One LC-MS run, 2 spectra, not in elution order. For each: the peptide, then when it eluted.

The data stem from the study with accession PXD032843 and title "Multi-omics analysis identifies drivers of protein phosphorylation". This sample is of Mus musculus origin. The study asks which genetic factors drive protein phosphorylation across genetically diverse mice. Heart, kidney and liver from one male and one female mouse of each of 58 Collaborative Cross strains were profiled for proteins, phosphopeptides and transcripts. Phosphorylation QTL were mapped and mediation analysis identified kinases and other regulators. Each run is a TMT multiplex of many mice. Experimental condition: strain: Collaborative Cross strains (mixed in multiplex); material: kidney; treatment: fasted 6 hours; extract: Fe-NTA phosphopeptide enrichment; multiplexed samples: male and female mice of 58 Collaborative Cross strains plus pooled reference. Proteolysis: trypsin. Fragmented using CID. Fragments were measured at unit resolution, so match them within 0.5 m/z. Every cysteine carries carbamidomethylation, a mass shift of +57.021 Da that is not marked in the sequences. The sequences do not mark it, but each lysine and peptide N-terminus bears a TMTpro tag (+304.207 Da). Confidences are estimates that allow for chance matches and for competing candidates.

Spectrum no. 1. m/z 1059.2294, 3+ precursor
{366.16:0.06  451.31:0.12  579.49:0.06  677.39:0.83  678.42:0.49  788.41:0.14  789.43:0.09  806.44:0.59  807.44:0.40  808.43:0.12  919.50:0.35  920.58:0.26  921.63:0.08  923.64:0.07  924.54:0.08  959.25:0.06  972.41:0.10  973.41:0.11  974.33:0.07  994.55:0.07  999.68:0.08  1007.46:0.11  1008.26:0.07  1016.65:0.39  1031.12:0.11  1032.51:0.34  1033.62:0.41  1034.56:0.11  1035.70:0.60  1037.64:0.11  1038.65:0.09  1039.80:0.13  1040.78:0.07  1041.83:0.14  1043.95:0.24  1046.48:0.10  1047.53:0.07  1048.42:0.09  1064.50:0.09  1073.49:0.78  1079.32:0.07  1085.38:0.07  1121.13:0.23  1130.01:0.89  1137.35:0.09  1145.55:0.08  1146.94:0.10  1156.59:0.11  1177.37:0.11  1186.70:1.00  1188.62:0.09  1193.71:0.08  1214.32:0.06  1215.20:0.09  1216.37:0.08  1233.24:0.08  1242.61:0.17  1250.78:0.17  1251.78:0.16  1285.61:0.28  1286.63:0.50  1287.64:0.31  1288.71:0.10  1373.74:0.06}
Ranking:
- SSYATCVLVSEENTNAIIIEPEK: near certain
Matched peaks: 451.31 [y1], 677.39 [y3], 788.41 [y4-H2O], 806.44 [y4], 807.44 [y4 isotope], 919.50 [y5], 920.58 [y5 isotope], 923.64 [b14 2+], 1032.51 [y6], 1073.49 [b7], 1145.55 [y7], 1186.70 [b8], 1285.61 [b9]
RT: 97.5 min

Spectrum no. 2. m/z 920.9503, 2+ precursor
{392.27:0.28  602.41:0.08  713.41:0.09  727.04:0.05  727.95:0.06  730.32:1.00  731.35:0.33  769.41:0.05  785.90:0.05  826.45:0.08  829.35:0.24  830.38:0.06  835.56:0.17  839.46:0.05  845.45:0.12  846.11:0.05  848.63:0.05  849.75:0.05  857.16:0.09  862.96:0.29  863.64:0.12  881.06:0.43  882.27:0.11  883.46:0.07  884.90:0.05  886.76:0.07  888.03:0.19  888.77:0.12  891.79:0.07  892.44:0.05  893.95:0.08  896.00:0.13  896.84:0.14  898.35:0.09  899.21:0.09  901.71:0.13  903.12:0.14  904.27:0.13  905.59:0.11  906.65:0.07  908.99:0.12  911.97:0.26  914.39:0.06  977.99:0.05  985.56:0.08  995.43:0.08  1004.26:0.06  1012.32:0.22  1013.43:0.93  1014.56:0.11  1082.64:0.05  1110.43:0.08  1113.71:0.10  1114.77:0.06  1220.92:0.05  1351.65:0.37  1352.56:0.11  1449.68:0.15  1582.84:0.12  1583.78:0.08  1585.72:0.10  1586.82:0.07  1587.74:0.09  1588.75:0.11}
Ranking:
- SPLENS(ph)VPCLANR: near certain
Matched peaks: 392.27 [b1], 602.41 [b3], 713.41 [b4-H2O], 730.32 [y6], 829.35 [y7], 830.38 [y7 isotope], 845.45 [b5], 898.35 [y8-H3PO4], 911.97 [prec-H2O 2+], 914.39 [b6-H3PO4], 995.43 [b6-NH3], 1012.32 [b6 or y9-H3PO4], 1013.43 [b7-H3PO4], 1014.56 [b7-H3PO4 isotope], 1351.65 [y12-H3PO4], 1352.56 [y11], 1449.68 [y12]
RT: 50.7 min